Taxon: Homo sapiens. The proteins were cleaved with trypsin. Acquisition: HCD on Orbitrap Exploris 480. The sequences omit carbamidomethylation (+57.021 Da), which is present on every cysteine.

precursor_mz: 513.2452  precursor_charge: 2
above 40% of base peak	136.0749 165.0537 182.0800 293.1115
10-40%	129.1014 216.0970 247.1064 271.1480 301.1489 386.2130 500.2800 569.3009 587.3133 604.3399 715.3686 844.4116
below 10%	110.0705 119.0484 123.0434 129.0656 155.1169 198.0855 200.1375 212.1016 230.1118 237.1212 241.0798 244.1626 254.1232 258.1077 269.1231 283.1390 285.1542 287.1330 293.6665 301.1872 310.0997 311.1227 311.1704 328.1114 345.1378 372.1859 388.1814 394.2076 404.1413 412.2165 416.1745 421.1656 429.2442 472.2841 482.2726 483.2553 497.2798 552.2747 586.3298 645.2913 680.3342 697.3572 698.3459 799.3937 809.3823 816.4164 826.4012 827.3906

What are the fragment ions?
182.0800: y1
311.1227: y2
200.1375: b2
301.1872: b3
429.2442: b4
500.2800: b5
587.3133: b6
715.3686: b7
844.4116: b8
293.1115: y2-H2O
421.1656: y3-H2O
412.2165: b4-NH3
482.2726: b5-H2O
483.2553: b5-NH3
569.3009: b6-H2O
285.1542: b6-H2O 2+
697.3572: b7-H2O
698.3459: b7-NH3
826.4012: b8-H2O
827.3906: b8-NH3
472.2841: a5
816.4164: a8
198.0855: internal-SQ-H2O
212.1016: internal-TQ-H2O
216.0970: internal-SQ
230.1118: internal-TQ
258.1077: internal-QE
269.1231: internal-QAS-H2O
283.1390: internal-ATQ-H2O
287.1330: internal-QAS
301.1489: internal-ATQ
345.1378: internal-SQE
372.1859: internal-ATQA
388.1814: internal-TQAS
416.1745: internal-ASQE
136.0749: immonium Y

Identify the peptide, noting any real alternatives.
KATQASQEY (99%)